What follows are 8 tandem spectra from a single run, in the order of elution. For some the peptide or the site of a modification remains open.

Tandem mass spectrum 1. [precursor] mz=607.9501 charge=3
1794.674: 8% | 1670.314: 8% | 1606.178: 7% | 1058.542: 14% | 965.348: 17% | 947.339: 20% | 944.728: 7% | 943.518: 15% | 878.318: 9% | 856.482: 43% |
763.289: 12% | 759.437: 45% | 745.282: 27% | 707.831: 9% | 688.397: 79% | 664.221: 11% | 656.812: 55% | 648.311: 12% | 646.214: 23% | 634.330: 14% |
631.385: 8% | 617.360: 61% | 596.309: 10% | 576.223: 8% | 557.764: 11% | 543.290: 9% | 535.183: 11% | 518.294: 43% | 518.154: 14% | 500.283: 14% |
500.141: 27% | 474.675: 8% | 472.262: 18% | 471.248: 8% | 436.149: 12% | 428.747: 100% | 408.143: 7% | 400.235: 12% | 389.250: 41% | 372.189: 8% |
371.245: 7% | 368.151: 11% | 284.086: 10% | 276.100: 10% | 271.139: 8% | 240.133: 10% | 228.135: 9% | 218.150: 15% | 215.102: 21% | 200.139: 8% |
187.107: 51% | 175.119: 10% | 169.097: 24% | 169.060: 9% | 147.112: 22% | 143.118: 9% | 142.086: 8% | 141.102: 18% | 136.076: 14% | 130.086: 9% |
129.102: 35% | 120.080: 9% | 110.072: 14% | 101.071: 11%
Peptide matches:
- EGDSM[Oxidation]QVDSPAAVEK[GG]K via the M+1 peak	confident
Fragment ions:
147.112 y1+
389.250 y2+
518.294 y3+
617.360 y4+
688.397 y5+
759.437 y6+
856.482 y7+
428.747 y7++
943.518 y8+
472.262 y8++
1058.542 y9+
664.221 b6+
763.289 b7+
878.318 b8+
965.348 b9+
129.102 y1-H2O+
130.086 y1-NH3+
500.283 y3-H2O+
634.330 y11-H2O++
169.060 b2-H2O+
284.086 b3-H2O+
518.154 b5-H2O+
646.214 b6-H2O+
745.282 b7-H2O+
947.339 b9-H2O+
141.102 PA-CO internal
169.097 PA internal
187.107 VD-CO internal
200.139 QV-CO internal
215.102 VD internal
228.135 QV internal
240.133 PAA internal
276.100 M[Oxidation]Q internal
372.189 EK[GG] internal
101.071 immonium Q

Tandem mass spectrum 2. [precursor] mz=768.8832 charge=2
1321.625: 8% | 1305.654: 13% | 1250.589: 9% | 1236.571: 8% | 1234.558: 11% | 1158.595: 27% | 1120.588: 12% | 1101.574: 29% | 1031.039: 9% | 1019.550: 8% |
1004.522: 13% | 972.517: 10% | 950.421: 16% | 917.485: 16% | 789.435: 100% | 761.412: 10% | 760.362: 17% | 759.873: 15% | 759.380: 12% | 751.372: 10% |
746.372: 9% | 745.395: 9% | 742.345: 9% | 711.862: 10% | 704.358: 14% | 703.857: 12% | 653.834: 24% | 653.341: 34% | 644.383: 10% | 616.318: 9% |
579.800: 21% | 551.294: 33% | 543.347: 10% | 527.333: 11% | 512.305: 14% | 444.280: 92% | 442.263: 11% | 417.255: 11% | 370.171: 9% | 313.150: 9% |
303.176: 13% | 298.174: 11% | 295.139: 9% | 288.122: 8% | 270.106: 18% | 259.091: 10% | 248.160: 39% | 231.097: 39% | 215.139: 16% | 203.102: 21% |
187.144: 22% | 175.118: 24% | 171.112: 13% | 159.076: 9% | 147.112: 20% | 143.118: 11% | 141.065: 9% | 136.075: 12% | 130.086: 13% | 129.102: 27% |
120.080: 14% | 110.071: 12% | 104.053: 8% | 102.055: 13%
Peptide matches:
- TEFGPSQPFK[GG]GAR via the M+1 peak	confident
Fragment ions:
175.118 y1+
303.176 y3+
789.435 y6+
917.485 y7+
1004.522 y8+
1101.574 y9+
551.294 y9++
1158.595 y10+
579.800 y10++
1305.654 y11+
653.341 y11++
231.097 b2+
203.102 a2+
759.380 p-H2O++
759.873 p-NH3++
295.139 PSQ-H2O internal
313.150 PSQ internal
370.171 GPSQ internal
102.055 immonium E
120.080 immonium F

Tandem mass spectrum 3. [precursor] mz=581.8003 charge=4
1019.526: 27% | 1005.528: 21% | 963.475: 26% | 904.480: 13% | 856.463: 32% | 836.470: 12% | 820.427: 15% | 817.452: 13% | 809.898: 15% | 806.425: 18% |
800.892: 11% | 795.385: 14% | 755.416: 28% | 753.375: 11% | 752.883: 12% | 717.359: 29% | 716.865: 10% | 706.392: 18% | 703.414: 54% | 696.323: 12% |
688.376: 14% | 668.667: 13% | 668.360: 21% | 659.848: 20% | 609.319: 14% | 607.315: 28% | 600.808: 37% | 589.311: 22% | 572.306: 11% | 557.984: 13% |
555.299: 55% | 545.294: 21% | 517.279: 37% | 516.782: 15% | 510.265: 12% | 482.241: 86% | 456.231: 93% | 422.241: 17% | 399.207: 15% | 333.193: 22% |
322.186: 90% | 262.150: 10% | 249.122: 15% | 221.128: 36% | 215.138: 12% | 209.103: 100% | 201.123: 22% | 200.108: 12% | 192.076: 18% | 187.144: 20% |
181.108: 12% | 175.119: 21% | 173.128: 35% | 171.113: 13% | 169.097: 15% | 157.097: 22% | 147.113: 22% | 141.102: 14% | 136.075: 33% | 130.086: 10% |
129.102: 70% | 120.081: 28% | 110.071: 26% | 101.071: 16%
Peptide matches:
- AHLPTSVNAN[Deamidated]GK[GG]YTSLVGHSR	fairly confident
Fragment ions:
175.119 y1+
262.150 y2+
399.207 y3+
200.108 y3++
456.231 y4+
555.299 y5+
755.416 y7+
856.463 y8+
1019.526 y9+
510.265 y9++
659.848 y11++
717.359 y12++
752.883 y13++
809.898 y14++
209.103 b2+
322.186 b3+
607.315 b6+
706.392 b7+
820.427 b8+
800.892 y14-H2O++
589.311 b6-H2O+
688.376 b7-H2O+
181.108 a2+
129.102 VG-CO internal
157.097 VG internal
173.128 SL-CO internal
201.123 SL internal
110.071 immonium H
136.075 immonium Y

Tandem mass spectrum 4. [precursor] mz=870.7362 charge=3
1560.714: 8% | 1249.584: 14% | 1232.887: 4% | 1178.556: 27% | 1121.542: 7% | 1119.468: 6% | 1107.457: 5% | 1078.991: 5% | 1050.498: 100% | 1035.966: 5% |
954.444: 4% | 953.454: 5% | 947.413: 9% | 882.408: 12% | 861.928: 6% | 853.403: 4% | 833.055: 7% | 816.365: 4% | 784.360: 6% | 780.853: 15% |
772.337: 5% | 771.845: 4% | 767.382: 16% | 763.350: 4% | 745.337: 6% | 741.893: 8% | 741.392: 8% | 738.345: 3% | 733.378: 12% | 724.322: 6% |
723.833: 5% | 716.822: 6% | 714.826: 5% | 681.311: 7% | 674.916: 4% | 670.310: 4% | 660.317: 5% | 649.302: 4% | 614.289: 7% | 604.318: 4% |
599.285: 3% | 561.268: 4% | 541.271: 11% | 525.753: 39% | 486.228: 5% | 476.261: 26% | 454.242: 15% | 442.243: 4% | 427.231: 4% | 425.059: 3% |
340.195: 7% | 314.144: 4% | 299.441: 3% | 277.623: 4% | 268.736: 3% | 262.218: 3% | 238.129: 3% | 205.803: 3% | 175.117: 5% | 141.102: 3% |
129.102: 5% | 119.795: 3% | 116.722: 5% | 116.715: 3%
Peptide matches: unassigned

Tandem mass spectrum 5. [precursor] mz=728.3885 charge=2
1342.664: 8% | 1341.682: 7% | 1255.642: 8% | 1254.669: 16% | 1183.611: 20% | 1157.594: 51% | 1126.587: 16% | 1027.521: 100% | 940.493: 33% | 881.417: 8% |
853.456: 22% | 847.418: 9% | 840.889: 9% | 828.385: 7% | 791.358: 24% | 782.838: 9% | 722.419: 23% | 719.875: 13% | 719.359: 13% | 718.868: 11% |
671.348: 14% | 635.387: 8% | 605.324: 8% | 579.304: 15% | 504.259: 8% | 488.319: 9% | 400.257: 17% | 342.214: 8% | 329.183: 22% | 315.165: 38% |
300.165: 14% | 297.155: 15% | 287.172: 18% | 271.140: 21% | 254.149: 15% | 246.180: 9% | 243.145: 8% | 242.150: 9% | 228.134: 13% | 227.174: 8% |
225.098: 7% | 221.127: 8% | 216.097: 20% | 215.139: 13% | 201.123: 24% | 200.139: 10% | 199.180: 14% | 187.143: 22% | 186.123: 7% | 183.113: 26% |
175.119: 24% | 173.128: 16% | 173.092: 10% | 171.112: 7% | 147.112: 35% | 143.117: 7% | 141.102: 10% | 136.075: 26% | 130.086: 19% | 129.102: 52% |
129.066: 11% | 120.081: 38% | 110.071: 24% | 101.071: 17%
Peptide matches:
- ISAGVSSMSFK[GG]VK via the M+1 peak	confident
Fragment ions:
147.112 y1+
246.180 y2+
488.319 y3+
635.387 y4+
722.419 y5+
853.456 y6+
940.493 y7+
1027.521 y8+
1126.587 y9+
1183.611 y10+
1341.682 y12+
671.348 y12++
201.123 b2+
329.183 b4+
129.102 y1-H2O+
130.086 y1-NH3+
183.113 b2-H2O+
254.149 b3-H2O+
173.128 a2+
101.071 AG-CO internal
129.066 AG internal
216.097 SAG internal
228.134 AGV internal
315.165 SAGV internal
342.214 K[GG]V internal
120.081 immonium F

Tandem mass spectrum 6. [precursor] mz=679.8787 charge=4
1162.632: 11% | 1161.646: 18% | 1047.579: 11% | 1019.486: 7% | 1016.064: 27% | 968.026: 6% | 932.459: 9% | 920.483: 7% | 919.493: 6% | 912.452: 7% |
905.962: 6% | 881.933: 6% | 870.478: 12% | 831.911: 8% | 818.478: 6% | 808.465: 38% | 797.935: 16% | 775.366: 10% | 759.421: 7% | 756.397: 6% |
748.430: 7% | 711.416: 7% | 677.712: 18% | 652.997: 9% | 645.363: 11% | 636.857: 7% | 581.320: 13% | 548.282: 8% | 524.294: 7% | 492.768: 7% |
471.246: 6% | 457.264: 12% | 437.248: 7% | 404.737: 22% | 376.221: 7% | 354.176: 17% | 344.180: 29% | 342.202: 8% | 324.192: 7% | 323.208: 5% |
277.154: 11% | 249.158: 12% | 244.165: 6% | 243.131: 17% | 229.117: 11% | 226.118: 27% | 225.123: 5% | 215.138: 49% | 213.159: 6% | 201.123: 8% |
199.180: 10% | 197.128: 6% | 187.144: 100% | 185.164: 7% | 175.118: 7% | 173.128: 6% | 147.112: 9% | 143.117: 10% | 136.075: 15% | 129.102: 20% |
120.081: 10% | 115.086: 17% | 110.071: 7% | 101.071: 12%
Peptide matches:
- TIEIVEPPKPPQPQPQQPPQK[GG]PK via the M+1 peak	fairly confident
Fragment ions:
147.112 y1+
244.165 y2+
711.416 y5+
808.465 y6+
404.737 y6++
1161.646 y9+
581.320 y9++
1016.064 y17++
677.712 y17+++
215.138 b2+
344.180 b3+
457.264 b4+
129.102 y1-H2O+
919.493 y7-NH3+
197.128 b2-H2O+
187.144 a2+
185.164 IV-CO internal
201.123 VE-CO internal
213.159 IV internal
226.118 PQ internal
229.117 VE internal
323.208 PPK internal
324.192 EIV-H2O internal
342.202 EIV internal
354.176 QPQ internal
471.246 EIVE internal
548.282 PPQPQ internal
101.071 immonium Q

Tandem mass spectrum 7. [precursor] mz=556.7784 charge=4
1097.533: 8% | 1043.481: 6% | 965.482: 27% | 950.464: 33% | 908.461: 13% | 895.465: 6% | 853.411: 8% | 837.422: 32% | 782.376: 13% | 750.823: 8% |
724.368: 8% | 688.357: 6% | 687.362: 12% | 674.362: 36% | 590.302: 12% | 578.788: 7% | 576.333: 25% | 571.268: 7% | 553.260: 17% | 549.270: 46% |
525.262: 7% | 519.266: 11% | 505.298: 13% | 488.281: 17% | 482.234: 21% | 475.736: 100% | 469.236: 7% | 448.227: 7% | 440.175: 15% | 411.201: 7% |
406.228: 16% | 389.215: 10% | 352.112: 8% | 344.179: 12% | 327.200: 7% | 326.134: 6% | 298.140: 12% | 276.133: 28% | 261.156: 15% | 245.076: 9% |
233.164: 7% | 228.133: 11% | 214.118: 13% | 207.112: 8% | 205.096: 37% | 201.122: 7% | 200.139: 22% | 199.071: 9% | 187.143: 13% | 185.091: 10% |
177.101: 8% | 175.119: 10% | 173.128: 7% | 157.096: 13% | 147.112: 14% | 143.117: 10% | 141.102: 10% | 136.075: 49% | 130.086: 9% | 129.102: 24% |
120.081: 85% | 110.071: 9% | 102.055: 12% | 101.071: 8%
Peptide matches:
- LK[GG]YHSNADLYESPAASWR via the M+2 peak	leaning
Fragment ions:
175.119 y1+
448.227 y3+
519.266 y4+
590.302 y5+
687.362 y6+
344.179 y6++
1043.481 b8+
578.788 b9++
102.055 immonium E
110.071 immonium H
136.075 immonium Y

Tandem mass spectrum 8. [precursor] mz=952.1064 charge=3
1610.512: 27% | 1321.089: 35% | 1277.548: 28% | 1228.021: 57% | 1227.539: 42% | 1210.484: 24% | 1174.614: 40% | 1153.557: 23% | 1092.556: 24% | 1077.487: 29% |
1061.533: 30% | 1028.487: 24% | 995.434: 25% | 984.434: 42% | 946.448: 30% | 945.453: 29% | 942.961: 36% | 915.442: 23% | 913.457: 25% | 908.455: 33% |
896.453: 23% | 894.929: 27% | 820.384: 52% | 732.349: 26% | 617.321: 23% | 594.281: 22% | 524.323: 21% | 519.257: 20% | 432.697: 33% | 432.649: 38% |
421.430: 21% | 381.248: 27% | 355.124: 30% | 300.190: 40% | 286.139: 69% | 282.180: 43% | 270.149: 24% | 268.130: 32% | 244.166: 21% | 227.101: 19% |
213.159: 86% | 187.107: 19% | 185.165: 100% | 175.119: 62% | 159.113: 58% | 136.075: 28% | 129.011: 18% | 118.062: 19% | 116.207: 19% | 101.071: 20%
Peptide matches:
- LVSVGEDSVEN[Deamidated]SDAEM[Oxidation]LK[GG]SDEELAR via the M+1 peak	leaning
- LVSVGEDSVENSDAEM[Oxidation]LK[GG]SDEELAR via the M+2 peak	doubtful
The 1 Da shift has two readings: isotope or deamidation.
Fragment ions for the leading candidate:
175.119 y1+
617.321 y5+
732.349 y6+
1061.533 y8+
1174.614 y9+
984.434 y16++
1077.487 y18++
1228.021 y21++
1277.548 y22++
1321.089 y23++
213.159 b2+
300.190 b3+
282.180 b3-H2O+
381.248 b4-H2O+
185.165 a2+
159.113 VS-CO internal
187.107 VS internal
268.130 VGE-H2O internal
286.139 VGE internal

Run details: The sample derives from Arabidopsis thaliana. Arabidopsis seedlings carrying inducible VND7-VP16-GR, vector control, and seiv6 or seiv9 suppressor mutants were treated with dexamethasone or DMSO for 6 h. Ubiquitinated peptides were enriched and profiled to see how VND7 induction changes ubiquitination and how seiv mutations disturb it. Sample details: material: seedling; treatment: dexamethasone (DEX); dose: 10 uM; time: 6 h; medium: Murashige and Skoog medium; extract: ubiquitin remnant (K-ε-GG) peptide immunoprecipitation. The protein sample was treated with trypsin for digestion. These are HCD spectra acquired on Q Exactive Plus.